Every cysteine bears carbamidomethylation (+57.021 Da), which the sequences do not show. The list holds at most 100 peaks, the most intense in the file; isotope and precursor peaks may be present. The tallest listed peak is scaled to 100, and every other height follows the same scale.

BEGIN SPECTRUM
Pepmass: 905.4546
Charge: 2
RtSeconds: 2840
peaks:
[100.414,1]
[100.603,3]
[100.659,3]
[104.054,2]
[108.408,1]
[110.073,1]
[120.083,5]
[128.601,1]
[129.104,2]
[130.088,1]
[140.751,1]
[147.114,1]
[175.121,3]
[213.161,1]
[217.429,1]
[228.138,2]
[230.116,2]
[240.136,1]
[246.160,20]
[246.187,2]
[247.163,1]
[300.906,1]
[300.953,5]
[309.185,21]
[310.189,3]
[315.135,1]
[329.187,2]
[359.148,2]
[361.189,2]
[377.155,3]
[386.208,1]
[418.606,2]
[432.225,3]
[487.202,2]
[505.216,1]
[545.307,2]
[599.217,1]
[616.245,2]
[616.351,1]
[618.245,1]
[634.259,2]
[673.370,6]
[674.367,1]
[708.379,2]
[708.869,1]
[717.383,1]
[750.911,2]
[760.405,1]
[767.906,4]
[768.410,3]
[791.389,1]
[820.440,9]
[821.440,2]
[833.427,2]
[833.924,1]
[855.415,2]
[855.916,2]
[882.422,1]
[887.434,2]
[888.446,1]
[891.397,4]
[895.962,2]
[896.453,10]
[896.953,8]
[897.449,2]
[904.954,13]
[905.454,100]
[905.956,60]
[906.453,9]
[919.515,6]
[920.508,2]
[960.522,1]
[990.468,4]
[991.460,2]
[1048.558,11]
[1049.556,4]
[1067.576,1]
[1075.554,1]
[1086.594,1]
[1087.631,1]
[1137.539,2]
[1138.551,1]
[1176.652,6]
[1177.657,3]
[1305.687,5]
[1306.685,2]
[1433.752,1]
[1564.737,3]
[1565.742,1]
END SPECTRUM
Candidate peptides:
  GSMTQEKEVFGAIADAR 0.99
Formula: C76H124N22O27S
Calculated monoisotopic mass: 1808.8727 Da
Intensity explained: 77%
Backbone bonds with an ion: 15 of 16
Organism: Carnobacterium maltaromaticum
Neutral mass: 1808.895 Da
Residues whose order the peaks leave open: G1-S2
Annotation: 104.054 is Imm-M, 120.083 is Imm-F, 175.121 is y1+, 230.116 is TQ internal, 246.160 is y2+, 247.163 is y2+ isotope, 359.148 is b4-H2O+, 361.189 is y3+, 377.155 is b4+, 386.208 is QEK internal, 432.225 is y4+, 487.202 is b5-H2O+, 505.216 is b5+, 545.307 is y5+, 616.245 is b6-H2O+, 616.351 is y6+, 634.259 is b6+, 673.370 is y7+, 708.379 is y13-H2O++, 708.869 is y13-NH3++, 717.383 is y13++, 767.906 is y14++, 768.410 is y14++ isotope, 820.440 is y8+, 821.440 is y8+ isotope, 833.427 is y15++, 833.924 is y15++ isotope, 891.397 is b8+, 896.453 is p-H2O++, 896.953 is p-H2O++ isotope, 897.449 is p-H2O++ 2nd isotope, 905.454 is p++, 905.956 is p++ isotope, 906.453 is p++ 2nd isotope, 919.515 is y9+, 990.468 is b9+, 1048.558 is y10+, 1049.556 is y10+ isotope, 1137.539 is b10+, 1138.551 is b10+ isotope, 1176.652 is y11+, 1177.657 is y11+ isotope, 1305.687 is y12+, 1306.685 is y12+ isotope, 1433.752 is y13+, 1564.737 is b15+, 1565.742 is b15+ isotope

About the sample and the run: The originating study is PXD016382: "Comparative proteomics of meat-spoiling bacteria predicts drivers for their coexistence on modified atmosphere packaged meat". Sample details: material: bacterial cells; medium: meat simulation medium; time: exponential growth phase. The protease here was trypsin. MS2 spectra: HCD, acquired on Q Exactive HF-X.